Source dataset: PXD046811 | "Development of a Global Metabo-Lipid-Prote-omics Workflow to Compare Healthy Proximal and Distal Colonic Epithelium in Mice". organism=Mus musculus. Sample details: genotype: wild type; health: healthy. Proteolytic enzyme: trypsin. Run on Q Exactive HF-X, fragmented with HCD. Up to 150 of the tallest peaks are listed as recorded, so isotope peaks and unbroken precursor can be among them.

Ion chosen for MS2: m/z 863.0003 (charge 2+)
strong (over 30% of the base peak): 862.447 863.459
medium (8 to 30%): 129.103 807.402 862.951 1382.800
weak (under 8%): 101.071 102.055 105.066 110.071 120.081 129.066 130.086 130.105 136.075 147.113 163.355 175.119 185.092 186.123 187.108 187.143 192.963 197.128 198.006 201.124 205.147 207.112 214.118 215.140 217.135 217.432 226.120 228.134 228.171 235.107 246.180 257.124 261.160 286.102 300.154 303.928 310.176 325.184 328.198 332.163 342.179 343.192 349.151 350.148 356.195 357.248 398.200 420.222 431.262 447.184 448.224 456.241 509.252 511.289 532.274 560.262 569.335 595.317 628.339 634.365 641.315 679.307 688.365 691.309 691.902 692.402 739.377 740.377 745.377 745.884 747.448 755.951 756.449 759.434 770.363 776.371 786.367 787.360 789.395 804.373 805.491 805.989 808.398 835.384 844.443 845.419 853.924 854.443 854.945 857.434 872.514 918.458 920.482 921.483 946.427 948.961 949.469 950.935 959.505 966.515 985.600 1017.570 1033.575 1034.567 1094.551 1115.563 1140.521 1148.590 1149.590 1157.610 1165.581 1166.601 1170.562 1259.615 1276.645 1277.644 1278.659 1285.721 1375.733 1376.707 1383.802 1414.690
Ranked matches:
#1 DVKPSNVLINTLGQVK, firm, 99%
PTMs: none
Formula: C76H133N21O24
Precursor error: +1.6 ppm
Matched intensity: 21%
Bond coverage: 9 of 15
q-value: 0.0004
Fragment annotation: 147.113 (y(1)), 246.180 (y(2)), 431.262 (y(4)), 759.434 (y(7)), 872.514 (y(8)), 985.600 (y(9)), 1382.800 (y(13)), 691.902 (y(13) 2+), 755.951 (y(14) 2+), 805.491 (y(15) 2+), 343.192 (b(3)), 129.103 (y(1)-H2O), 130.086 (y(1)-NH3), 228.171 (y(2)-H2O), 634.365 (y(12)-H2O 2+), 325.184 (b(3)-H2O), 187.108 (a(2)), 101.071 (Imm-Q), 130.105 (y(1)-H2O iso1), 692.402 (y(13) 2+ iso1), 756.449 (y(14) 2+ iso1), 805.989 (y(15) 2+ iso1), 1383.802 (y(13) iso1)